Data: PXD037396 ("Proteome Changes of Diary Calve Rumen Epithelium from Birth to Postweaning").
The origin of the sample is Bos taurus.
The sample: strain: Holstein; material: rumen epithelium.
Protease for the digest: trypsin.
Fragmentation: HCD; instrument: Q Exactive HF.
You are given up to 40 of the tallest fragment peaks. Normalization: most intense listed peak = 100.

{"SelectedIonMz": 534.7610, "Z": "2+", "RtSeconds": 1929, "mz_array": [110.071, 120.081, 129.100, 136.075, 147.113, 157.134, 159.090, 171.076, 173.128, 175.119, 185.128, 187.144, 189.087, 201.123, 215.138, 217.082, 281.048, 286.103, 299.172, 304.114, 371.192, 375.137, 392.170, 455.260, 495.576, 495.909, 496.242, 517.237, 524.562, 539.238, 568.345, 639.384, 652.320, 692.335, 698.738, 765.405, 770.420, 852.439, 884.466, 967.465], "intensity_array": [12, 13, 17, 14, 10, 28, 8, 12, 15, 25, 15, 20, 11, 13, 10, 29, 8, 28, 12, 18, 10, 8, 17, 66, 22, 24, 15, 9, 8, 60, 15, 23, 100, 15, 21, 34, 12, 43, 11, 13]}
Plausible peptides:
1) TN[Deamidated]SILFC[Carbamidomethyl]GR | almost certain, 99%
PTMs: deamidation on N2 and carbamidomethylation on C7; Calculated monoisotopic mass: 1067.5070 Da; Mass error: +0.4 ppm; Share of listed intensity explained: 50%; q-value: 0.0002; Observed mass: 1067.507 Da; Residues the ladder does not order: C7-G8
Peak identities:
120.081 imm(F)
173.128 internal SI-CO
175.119 y1
189.087 a2
201.123 internal SI
217.082 b2
286.103 b3-H2O
304.114 b3
392.170 y3
539.238 y4
652.320 y5
765.405 y6
852.439 y7
967.465 y8